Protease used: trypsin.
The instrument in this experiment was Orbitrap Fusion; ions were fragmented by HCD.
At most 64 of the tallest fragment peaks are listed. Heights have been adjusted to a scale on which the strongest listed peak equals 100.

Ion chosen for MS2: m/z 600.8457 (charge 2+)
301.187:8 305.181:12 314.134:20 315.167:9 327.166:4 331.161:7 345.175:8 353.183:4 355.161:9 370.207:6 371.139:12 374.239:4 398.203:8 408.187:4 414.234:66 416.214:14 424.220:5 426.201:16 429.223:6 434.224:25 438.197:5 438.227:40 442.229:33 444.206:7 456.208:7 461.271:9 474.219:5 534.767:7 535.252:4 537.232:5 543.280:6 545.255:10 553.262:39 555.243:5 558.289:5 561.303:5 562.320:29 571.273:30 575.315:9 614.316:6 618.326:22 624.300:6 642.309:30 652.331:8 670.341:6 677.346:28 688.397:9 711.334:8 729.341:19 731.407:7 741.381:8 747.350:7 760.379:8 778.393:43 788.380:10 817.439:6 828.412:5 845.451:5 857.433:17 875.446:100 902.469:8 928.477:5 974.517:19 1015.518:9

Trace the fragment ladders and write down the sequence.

Since the precursor at m/z 600.8457 has charge 2+, its neutral mass is 1199.677 Da.

The y ladder begins at 19.018 (water plus a proton) and is read from the C-terminus:
y 305.181: +286.163 = an open gap
y 434.224: +129.043 = E
y 562.320: +128.096 = K
y 677.346: +115.026 = D
y 778.393: +101.047 = T
y 875.446: +97.053 = P
y 974.517: +99.071 = V
MH+ minus the last y ion: 226.17 = tentatively L/I + L/I

Sequence with mass gaps: (226.17 Da)VPTDKE(286.163 Da).

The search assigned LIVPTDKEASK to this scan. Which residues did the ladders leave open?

226.17: LI, 226.168 by calculation
286.163: ASK, 286.164 by calculation
Peptide mass: 1199.676 Da (calculated).

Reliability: 99%
Annotation:
305.18  y3
314.13  PTD internal
327.17  TDK-H2O internal
345.18  TDK internal
416.21  y4-H2O
429.22  y8-H2O++
434.22  y4
438.23  y8++
442.23  PTDK internal
444.21  DKEA internal
474.22  TDKE internal
562.32  y5
571.27  PTDKE internal
642.31  PTDKEA internal
677.35  y6
760.38  y7-H2O
778.39  y7
857.43  y8-H2O
875.45  y8
974.52  y9